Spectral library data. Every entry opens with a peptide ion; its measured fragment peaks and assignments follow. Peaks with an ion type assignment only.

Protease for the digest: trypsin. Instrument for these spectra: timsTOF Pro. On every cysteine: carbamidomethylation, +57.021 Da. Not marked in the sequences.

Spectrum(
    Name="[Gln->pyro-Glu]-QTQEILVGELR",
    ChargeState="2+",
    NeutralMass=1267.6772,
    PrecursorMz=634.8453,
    Mz=[686.416, 573.332, 474.264, 470.185, 799.499, 583.269, 928.543, 341.143, 323.132, 555.271, 910.532, 288.199, 453.161, 556.310, 696.358, 452.177, 271.173, 442.188, 457.238, 417.244, 399.219],
    intensity=[100, 49, 48, 48, 29, 17, 17, 13, 12, 6, 4, 4, 3, 3, 2, 2, 2, 2, 2, 2, 1],
    assignment=["y6", "y5", "y4", "b4", "y7", "b5", "y8", "b3", "b3-H2O", "a5", "y8-H2O", "y2", "b4-NH3", "y5-NH3", "b6", "b4-H2O", "y2-NH3", "a4", "y4-NH3", "y3", "int(LVGE)"]
)
Est. probability: 0.99

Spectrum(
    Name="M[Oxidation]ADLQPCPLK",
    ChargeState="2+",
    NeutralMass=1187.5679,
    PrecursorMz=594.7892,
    Mz=[614.329, 357.248, 334.103, 742.377, 517.278, 970.495, 725.361, 468.223, 855.472, 260.198, 511.249, 447.185, 419.196, 1041.520, 258.087],
    intensity=[100, 35, 22, 21, 21, 20, 17, 12, 11, 11, 11, 8, 6, 5, 5],
    assignment=["y5", "y3", "b3", "y6", "y4", "y8", "y6-NH3", "int(PCPL)", "y7", "y2", "b5-CH4SO", "b4", "a4", "y9", "int(PC)"]
)
Est. probability: 0.99